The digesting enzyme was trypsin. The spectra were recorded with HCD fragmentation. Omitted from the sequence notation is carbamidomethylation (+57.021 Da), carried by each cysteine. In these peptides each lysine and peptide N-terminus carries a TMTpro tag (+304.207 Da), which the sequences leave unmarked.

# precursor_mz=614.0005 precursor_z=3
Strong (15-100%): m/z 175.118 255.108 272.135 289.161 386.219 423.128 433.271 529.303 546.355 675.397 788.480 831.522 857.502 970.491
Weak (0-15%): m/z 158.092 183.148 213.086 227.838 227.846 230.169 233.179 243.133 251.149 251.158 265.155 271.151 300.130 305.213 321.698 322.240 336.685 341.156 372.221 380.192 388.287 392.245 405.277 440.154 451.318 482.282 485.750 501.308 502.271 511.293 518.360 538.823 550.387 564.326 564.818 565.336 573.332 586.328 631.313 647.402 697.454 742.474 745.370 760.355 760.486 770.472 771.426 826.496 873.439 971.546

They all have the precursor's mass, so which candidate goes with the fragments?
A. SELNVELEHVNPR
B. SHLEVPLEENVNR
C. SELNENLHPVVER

Candidate B.

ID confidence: 99%
Annotated peaks: 158.092 = y(1)-NH3; 175.118 = y(1); 243.133 = internal LE; 251.149 = internal HL; 265.155 = b(2)++; 271.151 = y(2)-H2O; 272.135 = y(2)-NH3; 289.161 = y(2); 305.213 = cleaved tag; 321.698 = b(3)++; 380.192 = internal HLE; 386.219 = b(4)++; 392.245 = b(1); 485.750 = y(8)++; 501.308 = a(2); 502.271 = y(4); 511.293 = b(2)-H2O; 529.303 = b(2); 631.313 = y(5); 760.355 = y(6); 771.426 = b(4); 873.439 = y(7); 970.491 = y(8)